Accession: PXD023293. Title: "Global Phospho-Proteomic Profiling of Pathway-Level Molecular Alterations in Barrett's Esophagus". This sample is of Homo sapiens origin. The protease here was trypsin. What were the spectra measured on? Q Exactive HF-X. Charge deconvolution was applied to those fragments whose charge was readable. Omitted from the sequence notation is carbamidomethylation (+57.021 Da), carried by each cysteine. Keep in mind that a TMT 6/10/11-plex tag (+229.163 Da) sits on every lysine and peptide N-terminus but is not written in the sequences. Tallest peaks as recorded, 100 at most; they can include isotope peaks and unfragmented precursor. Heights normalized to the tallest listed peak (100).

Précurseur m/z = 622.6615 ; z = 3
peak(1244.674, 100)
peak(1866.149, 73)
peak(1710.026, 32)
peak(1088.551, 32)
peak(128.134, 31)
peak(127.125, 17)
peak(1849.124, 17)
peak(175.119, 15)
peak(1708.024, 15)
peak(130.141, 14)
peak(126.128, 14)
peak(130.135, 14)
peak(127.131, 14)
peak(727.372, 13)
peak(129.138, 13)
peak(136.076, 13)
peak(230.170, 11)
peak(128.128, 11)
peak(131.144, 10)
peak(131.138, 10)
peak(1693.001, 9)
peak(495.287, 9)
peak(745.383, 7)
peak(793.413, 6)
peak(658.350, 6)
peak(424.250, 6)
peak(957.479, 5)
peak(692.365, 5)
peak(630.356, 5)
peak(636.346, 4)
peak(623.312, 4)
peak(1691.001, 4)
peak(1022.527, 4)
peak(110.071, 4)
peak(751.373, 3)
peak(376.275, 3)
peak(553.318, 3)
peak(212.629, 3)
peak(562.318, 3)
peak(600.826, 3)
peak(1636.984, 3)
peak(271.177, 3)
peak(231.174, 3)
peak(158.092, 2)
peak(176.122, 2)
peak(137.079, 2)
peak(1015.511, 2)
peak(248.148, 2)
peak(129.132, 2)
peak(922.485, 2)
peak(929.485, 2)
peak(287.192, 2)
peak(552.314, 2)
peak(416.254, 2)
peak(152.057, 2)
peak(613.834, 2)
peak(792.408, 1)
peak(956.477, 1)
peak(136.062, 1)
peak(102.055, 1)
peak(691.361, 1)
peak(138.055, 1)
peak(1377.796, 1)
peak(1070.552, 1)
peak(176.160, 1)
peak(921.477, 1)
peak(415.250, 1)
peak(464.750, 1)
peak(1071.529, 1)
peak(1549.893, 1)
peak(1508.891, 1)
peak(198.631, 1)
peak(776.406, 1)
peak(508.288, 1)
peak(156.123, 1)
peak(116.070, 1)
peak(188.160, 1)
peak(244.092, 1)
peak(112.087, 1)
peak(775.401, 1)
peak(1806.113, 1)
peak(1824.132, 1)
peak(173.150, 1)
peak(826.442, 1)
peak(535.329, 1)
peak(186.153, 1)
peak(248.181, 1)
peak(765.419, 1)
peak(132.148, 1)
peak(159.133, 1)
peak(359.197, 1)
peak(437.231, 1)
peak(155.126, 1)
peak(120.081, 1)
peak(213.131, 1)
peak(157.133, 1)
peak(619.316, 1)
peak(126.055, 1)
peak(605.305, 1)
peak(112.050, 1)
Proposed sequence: GHAYSVTGIDQVSFR
Posterior probability: 99%
Chemical formula: C80[13C]4H129N22[15N]O25 | Mass error: -0.4 ppm | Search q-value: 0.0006 | Protein: Calpain-9 (CAPN9, O14815) | Taxon: Homo sapiens | Order not fixed by the main ion series: G8-I9, V12-F14
Fragment ions:
imm H: 110.071
imm R-NH3: 112.087
imm F: 120.081
reporter ion: 126.128
reporter ion: 127.125
reporter ion: 127.131
reporter ion: 128.128
reporter ion: 128.134
reporter ion: 129.132
reporter ion: 129.138
reporter ion: 130.135
reporter ion: 130.141
reporter ion: 131.138
reporter ion: 131.144
reporter ion M+1: 132.148
imm Y: 136.076
imm Y M+1: 137.079
y1-NH3: 158.092
y1: 175.119
y1 M+1: 176.122
b2^2+: 212.629
b2^2+ M+1: 213.131
intact tag: 230.170
intact tag M+1: 231.174
b3^2+: 248.148
b1: 287.192
b2: 424.250
b3: 495.287
y4: 508.288
y5-NH3: 619.316
a4: 630.356
y5: 636.346
b4: 658.350
b5-H2O: 727.372
b5: 745.383
y6: 751.373
b6-H2O: 826.442
y8: 921.477
y9: 1022.527